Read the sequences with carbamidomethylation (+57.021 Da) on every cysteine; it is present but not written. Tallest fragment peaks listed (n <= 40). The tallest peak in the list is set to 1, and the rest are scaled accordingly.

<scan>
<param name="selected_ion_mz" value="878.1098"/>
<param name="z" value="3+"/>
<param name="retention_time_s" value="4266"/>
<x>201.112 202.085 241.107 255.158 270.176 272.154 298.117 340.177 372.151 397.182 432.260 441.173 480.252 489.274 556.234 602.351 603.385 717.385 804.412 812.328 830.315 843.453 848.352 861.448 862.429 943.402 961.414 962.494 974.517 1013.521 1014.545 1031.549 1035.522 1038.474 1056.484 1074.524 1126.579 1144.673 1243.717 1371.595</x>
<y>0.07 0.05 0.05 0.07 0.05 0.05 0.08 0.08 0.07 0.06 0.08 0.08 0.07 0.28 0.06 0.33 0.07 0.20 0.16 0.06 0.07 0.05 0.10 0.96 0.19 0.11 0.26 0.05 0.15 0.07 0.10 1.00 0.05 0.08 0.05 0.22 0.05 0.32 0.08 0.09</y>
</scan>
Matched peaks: 432.260 y4; 489.274 y5 +G; 602.351 y6 +I; 717.385 y7 +D; 804.412 y8 +S; 861.448 y9 +G; 974.517 y10 +L; 1031.549 y11 +G; 1243.717 y13 +VL; 848.352 b11; 961.414 b12 +L; 1074.524 b13 +I; 1013.521 y11-H2O; 372.151 b5-H2O; 830.315 b11-H2O; 943.402 b12-H2O; 1056.484 b13-H2O; 1371.595 b18-H2O
Sequence: TSGGSSGGEGALIGGGGSVLGLGSDIGGSIR [very likely]
Elemental formula: C107H182N34O43
Error: -0.9 ppm
Share of listed intensity explained: 70%
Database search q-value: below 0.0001
Stretches of unproven order: T1-A11, G14-S18, V19-L20, G28-R31

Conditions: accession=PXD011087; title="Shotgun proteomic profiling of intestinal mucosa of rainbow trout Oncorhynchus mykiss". Species of origin: Oncorhynchus mykiss. Experimental condition: material: posterior intestinal mucosa; treatment: Yersinia ruckeri biotype 2 (A7959-11) bath exposure; time: 3 days post exposure; extract: FASP tryptic digest. Digestion: trypsin. Acquired on TripleTOF 5600.